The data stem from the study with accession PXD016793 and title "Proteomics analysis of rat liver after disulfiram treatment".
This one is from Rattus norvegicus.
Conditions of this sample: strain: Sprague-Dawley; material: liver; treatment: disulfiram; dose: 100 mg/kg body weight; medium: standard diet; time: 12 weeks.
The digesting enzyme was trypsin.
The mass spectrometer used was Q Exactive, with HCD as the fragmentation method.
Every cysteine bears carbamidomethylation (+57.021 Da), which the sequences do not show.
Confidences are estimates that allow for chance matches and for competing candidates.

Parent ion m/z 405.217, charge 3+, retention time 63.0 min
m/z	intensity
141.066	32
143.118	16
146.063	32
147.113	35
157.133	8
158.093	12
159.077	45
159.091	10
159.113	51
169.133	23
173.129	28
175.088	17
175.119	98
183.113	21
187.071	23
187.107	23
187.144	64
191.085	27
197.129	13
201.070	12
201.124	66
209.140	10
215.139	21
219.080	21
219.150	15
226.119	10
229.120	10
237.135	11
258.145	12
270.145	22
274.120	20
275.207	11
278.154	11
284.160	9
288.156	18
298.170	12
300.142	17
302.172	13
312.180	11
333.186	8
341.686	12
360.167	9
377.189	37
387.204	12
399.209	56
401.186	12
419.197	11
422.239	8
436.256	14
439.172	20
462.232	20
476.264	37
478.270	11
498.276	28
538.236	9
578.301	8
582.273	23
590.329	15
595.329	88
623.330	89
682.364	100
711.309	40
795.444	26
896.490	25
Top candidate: MSVTISPVSHR (prob. 0.99)
PTMs: none; Chemical formula: C51H88N16O16S; Calculated monoisotopic mass: 1212.6285 Da; Backbone bonds with an ion: 9 of 10; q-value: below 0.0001; Protein: Cytochrome P450 2J3 (Cyp2j3, P51590); Position in protein: 485-495; Taxon: Rattus norvegicus; Precursor neutral mass: 1212.629 Da
Peak annotations:
158.09,y1-NH3
175.12,y1
191.09,a2
201.07,b2-H2O
219.08,b2
270.15,internal SVT-H2O
284.16,internal SPV
288.16,internal SVT
298.17,y5 2+
300.14,b3-H2O
302.17,internal TIS
312.18,y2
341.69,y6 2+
399.21,y3
401.19,b4-H2O
419.20,b4
498.28,y4
578.30,y5-NH3
595.33,y5
682.36,y6
795.44,y7
896.49,y8